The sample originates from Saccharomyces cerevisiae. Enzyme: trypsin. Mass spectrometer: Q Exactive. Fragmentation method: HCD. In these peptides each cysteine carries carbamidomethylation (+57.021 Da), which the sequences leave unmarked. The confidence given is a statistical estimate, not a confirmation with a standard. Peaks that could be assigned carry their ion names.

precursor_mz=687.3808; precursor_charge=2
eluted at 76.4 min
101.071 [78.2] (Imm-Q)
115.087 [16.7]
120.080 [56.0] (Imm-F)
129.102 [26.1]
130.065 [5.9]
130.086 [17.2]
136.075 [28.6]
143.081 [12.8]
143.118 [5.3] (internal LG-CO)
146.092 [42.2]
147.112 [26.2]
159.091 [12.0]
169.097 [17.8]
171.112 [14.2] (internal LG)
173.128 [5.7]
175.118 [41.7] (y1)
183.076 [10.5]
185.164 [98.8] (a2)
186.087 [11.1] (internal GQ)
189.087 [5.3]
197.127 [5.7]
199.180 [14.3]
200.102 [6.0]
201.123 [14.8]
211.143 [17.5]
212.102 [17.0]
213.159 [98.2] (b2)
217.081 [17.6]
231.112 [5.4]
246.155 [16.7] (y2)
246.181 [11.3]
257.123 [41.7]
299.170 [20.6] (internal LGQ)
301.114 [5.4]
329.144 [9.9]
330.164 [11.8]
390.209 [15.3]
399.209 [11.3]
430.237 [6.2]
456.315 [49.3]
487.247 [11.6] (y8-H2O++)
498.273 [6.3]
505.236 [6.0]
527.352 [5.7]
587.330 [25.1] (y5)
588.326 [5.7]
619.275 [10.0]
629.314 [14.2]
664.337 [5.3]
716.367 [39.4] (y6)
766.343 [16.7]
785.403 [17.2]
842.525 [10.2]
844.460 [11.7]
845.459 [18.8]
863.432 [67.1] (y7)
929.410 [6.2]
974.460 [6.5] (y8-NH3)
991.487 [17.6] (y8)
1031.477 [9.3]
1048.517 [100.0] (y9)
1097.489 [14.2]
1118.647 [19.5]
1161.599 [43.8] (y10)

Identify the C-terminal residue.
R, arginine.

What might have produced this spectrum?
VLLGQFENNLAR, probability 99%

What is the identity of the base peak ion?
That peak, m/z 1048.517, is y9: the last 9 residues (GQFENNLAR), charge 1+.

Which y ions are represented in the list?
y1, y2, y5, y6, y7, y8, y9 and y10.

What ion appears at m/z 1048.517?
m/z 1048.517 is y9: the last 9 residues (GQFENNLAR), charge 1+.

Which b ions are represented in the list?
b2.